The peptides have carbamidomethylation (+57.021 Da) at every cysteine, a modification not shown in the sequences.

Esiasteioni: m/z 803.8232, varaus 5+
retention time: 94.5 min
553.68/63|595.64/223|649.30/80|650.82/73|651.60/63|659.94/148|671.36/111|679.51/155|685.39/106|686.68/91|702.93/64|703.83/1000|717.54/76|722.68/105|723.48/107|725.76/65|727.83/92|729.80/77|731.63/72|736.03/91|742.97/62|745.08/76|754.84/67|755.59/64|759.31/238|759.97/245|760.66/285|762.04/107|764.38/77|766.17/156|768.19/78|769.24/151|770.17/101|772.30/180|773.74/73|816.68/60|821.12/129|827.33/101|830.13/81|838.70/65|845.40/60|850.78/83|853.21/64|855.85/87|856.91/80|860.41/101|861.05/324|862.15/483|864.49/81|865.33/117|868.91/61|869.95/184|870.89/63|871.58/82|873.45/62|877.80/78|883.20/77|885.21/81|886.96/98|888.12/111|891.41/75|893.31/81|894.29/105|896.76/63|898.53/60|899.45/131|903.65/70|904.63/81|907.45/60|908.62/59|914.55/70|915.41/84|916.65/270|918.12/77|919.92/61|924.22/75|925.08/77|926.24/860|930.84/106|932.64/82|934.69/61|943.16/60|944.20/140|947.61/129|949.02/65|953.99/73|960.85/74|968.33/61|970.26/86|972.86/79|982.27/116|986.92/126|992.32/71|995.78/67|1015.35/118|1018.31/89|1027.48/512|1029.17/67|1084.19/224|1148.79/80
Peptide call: DFAKKLEAKSQLESYISNIETTISEPNVMM[Oxidation]KLKRG, probability 50%; DFAKKLEAKSQLESYISNIETTISEPNVM[Oxidation]MKLKRG, probability 40%
From protein: Ribosome-associated molecular chaperone sks2 (sks2, Q10284) | Location: 534-568 | Observed mass: 4014.080 Da
Peak assignments for the leading candidate:
685.39 → b6-H2O or b18^3
861.05 → y15^2
869.95 → b15^2
970.26 → b17^2
982.27 → y17^2
1027.48 → b18^2

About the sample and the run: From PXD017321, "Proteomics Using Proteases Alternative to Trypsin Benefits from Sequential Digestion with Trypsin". Taxonomy: Schizosaccharomyces pombe OY26. Recorded for this sample: strain: oy26; material: whole cell lysate; extract: in-gel digest with AspN. The digesting enzyme was Asp-N. The measurements used LTQ Orbitrap Elite as the mass spectrometer and CID for fragmentation. Fragment tolerance: 0.5 m/z.